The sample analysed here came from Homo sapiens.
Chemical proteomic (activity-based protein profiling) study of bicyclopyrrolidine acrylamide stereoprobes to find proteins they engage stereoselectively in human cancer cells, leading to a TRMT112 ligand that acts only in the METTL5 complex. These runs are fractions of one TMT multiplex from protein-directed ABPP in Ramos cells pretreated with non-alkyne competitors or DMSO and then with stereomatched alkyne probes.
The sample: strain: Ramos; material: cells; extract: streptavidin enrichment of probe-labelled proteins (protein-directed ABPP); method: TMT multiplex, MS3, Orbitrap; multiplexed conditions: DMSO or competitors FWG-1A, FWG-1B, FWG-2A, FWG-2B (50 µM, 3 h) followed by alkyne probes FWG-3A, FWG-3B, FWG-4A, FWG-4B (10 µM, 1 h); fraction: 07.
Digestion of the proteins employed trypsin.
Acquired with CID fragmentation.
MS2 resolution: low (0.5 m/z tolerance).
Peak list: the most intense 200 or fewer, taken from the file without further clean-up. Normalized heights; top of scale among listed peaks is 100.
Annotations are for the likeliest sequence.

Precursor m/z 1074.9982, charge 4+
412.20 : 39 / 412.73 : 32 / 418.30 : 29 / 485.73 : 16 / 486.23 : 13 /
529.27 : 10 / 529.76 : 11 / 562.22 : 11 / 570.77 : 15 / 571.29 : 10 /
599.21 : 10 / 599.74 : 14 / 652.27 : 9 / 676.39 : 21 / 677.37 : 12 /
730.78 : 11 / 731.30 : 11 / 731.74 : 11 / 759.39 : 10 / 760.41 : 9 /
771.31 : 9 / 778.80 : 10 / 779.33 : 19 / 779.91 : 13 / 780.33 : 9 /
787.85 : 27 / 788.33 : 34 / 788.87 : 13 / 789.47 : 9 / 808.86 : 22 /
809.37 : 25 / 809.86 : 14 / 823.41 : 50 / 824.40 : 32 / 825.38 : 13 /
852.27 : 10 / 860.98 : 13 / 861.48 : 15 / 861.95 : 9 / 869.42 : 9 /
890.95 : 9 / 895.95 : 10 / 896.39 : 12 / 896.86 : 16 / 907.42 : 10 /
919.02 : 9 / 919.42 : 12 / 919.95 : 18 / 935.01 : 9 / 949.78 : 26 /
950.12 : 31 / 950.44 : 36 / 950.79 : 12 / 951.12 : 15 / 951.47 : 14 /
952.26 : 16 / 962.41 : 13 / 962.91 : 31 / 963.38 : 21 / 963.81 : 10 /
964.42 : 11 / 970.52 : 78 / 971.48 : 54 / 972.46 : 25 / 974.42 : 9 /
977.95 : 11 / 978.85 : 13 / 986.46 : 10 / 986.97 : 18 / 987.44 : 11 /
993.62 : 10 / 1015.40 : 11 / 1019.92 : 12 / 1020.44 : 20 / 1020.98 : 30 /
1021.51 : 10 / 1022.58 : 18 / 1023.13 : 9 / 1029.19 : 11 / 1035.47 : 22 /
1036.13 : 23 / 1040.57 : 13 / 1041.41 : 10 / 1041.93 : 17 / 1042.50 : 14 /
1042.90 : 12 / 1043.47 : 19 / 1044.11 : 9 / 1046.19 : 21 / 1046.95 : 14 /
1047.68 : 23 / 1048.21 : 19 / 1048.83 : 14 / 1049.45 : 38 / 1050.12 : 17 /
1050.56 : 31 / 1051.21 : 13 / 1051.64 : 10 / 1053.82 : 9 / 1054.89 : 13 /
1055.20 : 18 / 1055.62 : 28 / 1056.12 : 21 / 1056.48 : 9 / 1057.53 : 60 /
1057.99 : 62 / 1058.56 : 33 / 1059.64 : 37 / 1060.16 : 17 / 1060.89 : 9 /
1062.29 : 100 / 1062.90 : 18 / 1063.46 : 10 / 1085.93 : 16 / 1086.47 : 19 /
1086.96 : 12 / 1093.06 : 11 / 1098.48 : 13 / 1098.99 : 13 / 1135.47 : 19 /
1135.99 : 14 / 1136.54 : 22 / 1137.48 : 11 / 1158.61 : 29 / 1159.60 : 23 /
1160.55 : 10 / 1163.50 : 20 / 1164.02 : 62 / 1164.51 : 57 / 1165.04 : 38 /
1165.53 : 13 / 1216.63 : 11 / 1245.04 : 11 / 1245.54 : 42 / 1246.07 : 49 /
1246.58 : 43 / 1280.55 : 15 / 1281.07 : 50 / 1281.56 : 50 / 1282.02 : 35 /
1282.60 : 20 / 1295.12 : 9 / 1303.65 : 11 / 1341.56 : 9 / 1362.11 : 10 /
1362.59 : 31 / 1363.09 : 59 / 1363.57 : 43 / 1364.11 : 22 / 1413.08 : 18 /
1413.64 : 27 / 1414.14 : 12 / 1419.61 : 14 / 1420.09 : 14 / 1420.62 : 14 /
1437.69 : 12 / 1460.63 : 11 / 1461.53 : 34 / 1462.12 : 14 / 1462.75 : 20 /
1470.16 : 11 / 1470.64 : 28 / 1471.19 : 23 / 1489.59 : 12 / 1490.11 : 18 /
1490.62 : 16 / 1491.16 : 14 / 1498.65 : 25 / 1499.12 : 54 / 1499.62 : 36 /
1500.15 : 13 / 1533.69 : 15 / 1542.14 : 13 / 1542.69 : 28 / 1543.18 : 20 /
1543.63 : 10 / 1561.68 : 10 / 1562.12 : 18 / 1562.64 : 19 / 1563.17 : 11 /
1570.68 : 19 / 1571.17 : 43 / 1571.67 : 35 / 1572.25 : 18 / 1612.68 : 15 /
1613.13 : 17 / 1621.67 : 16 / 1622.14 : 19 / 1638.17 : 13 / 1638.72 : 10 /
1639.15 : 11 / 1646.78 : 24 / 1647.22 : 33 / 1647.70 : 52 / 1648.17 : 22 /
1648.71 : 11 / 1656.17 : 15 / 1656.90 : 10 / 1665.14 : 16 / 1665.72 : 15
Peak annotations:
m/z 412.20: y7++ or b5++
m/z 418.30: b1+
m/z 676.39: b4+
m/z 823.41: y7+ or b5+
m/z 970.52: b6+
m/z 971.48: b6+ 13C
m/z 1049.45: y9+
m/z 1057.53: b7+
m/z 1136.54: y10+
m/z 1137.48: y10+ 13C
m/z 1158.61: b8+
m/z 1159.60: b8+ 13C
m/z 1164.02: y21++
m/z 1245.54: y22++
m/z 1246.07: y34+++
m/z 1281.07: y23++
m/z 1362.59: y24++
m/z 1363.57: y12+
Putative IDs: {"[TMTpro]-LSGNM[Oxidation]FSTGSGNTYAYGVMDSGYRPNLSPEEAYDLGR": 0.99}
Explained intensity: 18% | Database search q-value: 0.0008 | Protein's organism: Homo sapiens | Residues the ladder does not order: S2-G3, M5-F6, G9-T13, G17-P25, N26-L27, P29-R37